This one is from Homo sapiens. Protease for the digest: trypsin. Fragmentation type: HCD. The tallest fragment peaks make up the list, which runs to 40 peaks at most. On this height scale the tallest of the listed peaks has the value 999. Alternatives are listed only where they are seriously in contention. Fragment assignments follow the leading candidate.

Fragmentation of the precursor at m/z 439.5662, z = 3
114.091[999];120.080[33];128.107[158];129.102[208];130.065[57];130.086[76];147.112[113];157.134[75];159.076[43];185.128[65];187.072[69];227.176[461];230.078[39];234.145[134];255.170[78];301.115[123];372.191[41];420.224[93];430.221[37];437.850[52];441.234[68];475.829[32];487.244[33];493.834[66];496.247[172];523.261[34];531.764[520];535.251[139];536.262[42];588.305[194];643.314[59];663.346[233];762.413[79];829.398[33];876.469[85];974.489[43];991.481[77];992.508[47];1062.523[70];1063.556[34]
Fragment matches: 147.11 [y1 +K]; 234.15 [y2 +S]; 420.22 [y3 +W]; 535.25 [y4 +D]; 663.35 [y5 +K]; 762.41 [y6 +V]; 991.48 [y8 +DN]; 496.25 [y8(2+)]; 1062.52 [y9 +A]; 531.76 [y9(2+)]; 588.31 [y10(2+) +I]; 255.17 [b2 +(ac)-VI]; 441.23 [b4 +AD]; 129.10 [y1-18]; 130.09 [y1-17]; 430.22 [y7-17(2+)]; 487.24 [y8-18(2+)]; 114.09 [a1]; 227.18 [a2]; 157.13 [int(IA-28)]; 159.08 [int(AD-28)]; 185.13 [int(IA)]; 187.07 [int(AD)]; 230.08 [int(DN)]; 301.12 [int(ADN)]
Likeliest peptide: (ac)-VIADNVKDWSK
Conf.: secure, 99%
PTMs: acetylation on the N-terminus
Chemical formula: C59H93N15O19
Precursor mass error: -0.3 ppm
Share of listed intensity explained: 84%
Source protein: Triosephosphate isomerase (TPI1, P60174)
Observed mass: 1315.677 Da
Order taken from the database: none